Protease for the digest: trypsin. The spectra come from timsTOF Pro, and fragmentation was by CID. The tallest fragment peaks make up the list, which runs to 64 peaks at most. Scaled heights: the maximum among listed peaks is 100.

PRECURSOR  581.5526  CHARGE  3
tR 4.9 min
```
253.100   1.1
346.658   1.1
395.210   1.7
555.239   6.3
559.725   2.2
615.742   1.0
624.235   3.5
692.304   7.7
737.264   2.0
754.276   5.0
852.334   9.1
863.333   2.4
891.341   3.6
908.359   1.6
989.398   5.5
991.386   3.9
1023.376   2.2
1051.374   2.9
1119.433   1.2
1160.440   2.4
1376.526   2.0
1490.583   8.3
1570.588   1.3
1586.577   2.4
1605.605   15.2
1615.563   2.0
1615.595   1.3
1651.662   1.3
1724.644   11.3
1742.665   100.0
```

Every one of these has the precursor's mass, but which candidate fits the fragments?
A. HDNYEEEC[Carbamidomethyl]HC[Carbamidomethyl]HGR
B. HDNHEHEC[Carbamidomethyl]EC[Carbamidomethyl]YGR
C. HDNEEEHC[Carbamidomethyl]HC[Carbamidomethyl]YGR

Best fit: C

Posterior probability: 0.99
Fragment annotation: 253.100 b2, 346.658 y5 2+, 395.210 y3, 555.239 y4, 559.725 y8 2+, 615.742 y9-NH3 2+, 692.304 y5, 754.276 b6, 852.334 y6, 891.341 b7, 989.398 y7, 1023.376 a8, 1051.374 b8, 1376.526 y10, 1490.583 y11, 1605.605 y12, 1742.665 parent